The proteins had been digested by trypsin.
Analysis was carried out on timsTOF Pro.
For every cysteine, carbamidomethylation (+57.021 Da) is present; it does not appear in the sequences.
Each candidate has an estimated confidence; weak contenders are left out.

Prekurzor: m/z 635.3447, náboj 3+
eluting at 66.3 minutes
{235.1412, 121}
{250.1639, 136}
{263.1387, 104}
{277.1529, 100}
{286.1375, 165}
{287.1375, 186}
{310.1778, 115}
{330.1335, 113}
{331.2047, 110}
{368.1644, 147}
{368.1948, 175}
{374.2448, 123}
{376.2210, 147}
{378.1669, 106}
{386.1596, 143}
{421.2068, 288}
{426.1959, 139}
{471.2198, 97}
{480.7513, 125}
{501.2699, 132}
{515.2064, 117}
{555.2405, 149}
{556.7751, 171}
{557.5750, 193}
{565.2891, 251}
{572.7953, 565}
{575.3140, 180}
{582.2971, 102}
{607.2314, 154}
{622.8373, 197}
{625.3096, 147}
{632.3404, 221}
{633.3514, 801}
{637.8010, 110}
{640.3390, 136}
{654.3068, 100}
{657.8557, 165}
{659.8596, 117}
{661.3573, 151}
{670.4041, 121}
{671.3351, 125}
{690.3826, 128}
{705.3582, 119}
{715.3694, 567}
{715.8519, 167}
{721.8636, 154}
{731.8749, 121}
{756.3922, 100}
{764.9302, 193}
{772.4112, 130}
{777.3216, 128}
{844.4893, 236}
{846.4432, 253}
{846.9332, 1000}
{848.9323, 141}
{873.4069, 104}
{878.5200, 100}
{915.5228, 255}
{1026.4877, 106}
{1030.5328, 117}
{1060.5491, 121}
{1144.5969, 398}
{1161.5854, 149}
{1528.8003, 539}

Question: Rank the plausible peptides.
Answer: VIYVN(deam)AVNDALVEEAKR
ID confidence: confident

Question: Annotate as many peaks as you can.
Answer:
374.24 y3
632.34 y5
844.49 y7
915.52 y8
1030.53 y9
1144.60 y10
572.80 y10++
657.86 y12++
715.37 y13++
1528.80 y14
846.44 y15++
376.22 b3
661.36 b6
1060.55 b10
756.39 y14-NH3++
286.14 int. VN(deam)A
378.17 int. YVN(deam)

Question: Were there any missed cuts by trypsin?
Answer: n = 1; after K16.